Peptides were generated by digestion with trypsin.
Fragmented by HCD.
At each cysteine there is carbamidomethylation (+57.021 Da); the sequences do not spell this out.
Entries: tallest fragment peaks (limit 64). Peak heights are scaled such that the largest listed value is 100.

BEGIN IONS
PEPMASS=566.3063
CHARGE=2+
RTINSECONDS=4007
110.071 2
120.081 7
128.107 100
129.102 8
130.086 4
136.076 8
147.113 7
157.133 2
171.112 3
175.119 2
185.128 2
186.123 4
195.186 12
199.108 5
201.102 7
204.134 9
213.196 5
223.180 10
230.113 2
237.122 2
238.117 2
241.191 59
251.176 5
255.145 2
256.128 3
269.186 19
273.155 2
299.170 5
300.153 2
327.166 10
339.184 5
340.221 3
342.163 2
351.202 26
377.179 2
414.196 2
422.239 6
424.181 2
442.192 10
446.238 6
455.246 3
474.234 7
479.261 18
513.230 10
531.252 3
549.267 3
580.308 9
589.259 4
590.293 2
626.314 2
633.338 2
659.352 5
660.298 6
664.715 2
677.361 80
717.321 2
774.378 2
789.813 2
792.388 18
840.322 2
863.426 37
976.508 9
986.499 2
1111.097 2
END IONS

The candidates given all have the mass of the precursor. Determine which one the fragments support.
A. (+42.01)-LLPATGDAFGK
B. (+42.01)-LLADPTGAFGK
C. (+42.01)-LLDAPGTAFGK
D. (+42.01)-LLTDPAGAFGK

Option B: (+42.01)-LLADPTGAFGK.

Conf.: 99%
Marked peaks: [(147.11, "y_1+"), (204.13, "y_2+"), (351.20, "y_3+"), (422.24, "y_4+"), (479.26, "y_5+"), (580.31, "y_6+"), (677.36, "y_7+"), (339.18, "y_7++"), (792.39, "y_8+"), (863.43, "y_9+"), (976.51, "y_10+"), (269.19, "b_2+"), (340.22, "b_3+"), (455.25, "b_4+"), (129.10, "y_1-H2O+"), (130.09, "y_1-NH3+"), (186.12, "y_2-H2O+"), (659.35, "y_7-H2O+"), (774.38, "y_8-H2O+"), (251.18, "b_2-H2O+"), (128.11, "a_1+"), (241.19, "a_2+"), (157.13, "int LA-CO"), (171.11, "int PT-CO"), (185.13, "int LA"), (199.11, "int PT"), (230.11, "int TGA"), (238.12, "int PTG-H2O"), (256.13, "int PTG"), (300.15, "int LAD"), (327.17, "int PTGA"), (377.18, "int TGAF"), (474.23, "int PTGAF"), (531.25, "int PTGAFG"), (120.08, "immonium F")]